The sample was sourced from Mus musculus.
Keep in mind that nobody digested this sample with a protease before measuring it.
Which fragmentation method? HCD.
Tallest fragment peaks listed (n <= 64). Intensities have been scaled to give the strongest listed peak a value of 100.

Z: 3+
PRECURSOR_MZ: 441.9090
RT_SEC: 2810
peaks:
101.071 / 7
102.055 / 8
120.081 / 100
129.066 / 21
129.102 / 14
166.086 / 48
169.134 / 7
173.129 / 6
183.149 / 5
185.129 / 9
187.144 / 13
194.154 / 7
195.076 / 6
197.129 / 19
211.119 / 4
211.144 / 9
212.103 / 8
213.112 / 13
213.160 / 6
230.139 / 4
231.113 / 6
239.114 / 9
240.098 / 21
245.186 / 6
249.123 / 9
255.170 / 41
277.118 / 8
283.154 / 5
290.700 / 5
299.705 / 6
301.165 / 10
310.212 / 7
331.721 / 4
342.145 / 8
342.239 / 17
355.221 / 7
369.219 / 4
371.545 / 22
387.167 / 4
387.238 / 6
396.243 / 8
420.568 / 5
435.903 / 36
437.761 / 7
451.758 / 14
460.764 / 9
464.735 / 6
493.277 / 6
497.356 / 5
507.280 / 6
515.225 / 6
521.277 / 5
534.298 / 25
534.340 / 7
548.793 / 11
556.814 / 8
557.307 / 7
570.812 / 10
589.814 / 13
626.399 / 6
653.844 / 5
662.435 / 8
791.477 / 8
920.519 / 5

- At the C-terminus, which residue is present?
  The residue is phenylalanine (F).

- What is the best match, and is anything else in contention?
  QQFEEKRLVF
Match probability: 99%
Other possibilities: none in contention

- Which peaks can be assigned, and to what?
  166.086 -> y_1 | 534.340 -> y_4 | 662.435 -> y_5 | 331.721 -> y_5++ | 791.477 -> y_6 | 396.243 -> y_6++ | 920.519 -> y_7 | 460.764 -> y_7++ | 534.298 -> y_8++ | 387.238 -> y_6-H2O++ | 451.758 -> y_7-H2O++ | 589.814 -> y_9-NH3++ | 239.114 -> b_2-H2O | 240.098 -> b_2-NH3 | 387.167 -> b_3-NH3 | 515.225 -> b_4-H2O | 464.735 -> b_7-H2O++ | 521.277 -> b_8-H2O++ | 570.812 -> b_9-H2O++ | 101.071 -> a_1 | 435.903 -> parent-H2O+++ | 213.160 -> int LV | 249.123 -> int FE-CO | 277.118 -> int FE | 497.356 -> int KRLV | 102.055 -> E immonium | 120.081 -> F immonium

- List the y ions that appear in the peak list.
  y1, y4, y5, y6, y7 and y8.

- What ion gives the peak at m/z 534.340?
  For m/z 534.340, the assignment is y_4: the last 4 residues (RLVF), charge 1+.

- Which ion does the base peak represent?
  What appears at m/z 120.081 is F immonium, namely the immonium ion of phenylalanine.

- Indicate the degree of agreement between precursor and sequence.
  Error in ppm: +5.2 (calculated m/z 441.9067).